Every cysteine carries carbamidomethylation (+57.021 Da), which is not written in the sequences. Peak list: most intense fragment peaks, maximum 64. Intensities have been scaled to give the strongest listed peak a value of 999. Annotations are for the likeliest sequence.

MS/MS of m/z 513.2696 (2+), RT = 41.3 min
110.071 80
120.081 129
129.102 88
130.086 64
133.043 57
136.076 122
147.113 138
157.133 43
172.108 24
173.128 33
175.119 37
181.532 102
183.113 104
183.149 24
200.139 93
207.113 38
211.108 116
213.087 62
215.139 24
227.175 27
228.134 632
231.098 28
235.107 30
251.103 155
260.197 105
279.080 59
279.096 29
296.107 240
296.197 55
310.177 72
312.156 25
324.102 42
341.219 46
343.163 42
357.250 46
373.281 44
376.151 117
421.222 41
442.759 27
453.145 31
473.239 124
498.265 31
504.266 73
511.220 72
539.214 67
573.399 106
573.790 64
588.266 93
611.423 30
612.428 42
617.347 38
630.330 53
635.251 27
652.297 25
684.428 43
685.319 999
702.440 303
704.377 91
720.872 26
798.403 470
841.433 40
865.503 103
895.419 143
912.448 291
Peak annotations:
147.113 y1 +K
310.177 y2 +Y
473.239 y3 +Y
588.266 y4 +D
685.319 y5 +P
343.163 y5^2
798.403 y6 +L
912.448 y7 +N
228.134 b2 +LN
341.219 b3 +L
129.102 y1-H2O
130.086 y1-NH3
895.419 y7-NH3
211.108 b2-NH3
200.139 a2
504.266 parent-H2O^2
213.087 int PD
251.103 int DY-CO
279.096 int DY
376.151 int PDY
539.214 int PDYY
136.076 imm. Y
Sequences that fit:
- LNLPDYYK, 0.99
Modifications: none
Share of listed intensity explained: 61%
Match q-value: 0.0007
Source protein: Bromodomain-containing protein 4 (BRD4, O60885)
Location: 92-99
Protein's organism: Homo sapiens
Neutral mass: 1024.525 Da
Order not fixed by the main ion series: none

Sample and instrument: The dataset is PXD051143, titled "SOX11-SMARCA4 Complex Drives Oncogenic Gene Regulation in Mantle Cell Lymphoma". Organism(s): Homo sapiens. Sample conditions: strain: JVM2; material: nuclear protein extract; genotype: BioID2-SOX11 fusion; treatment: doxycycline 0.1 ug/mL and biotin 50 uM; time: 24 h; extract: streptavidin pull-down of biotinylated proteins. Peptides were generated by digestion with trypsin. MS/MS on Orbitrap Fusion Lumos, fragmentation by HCD.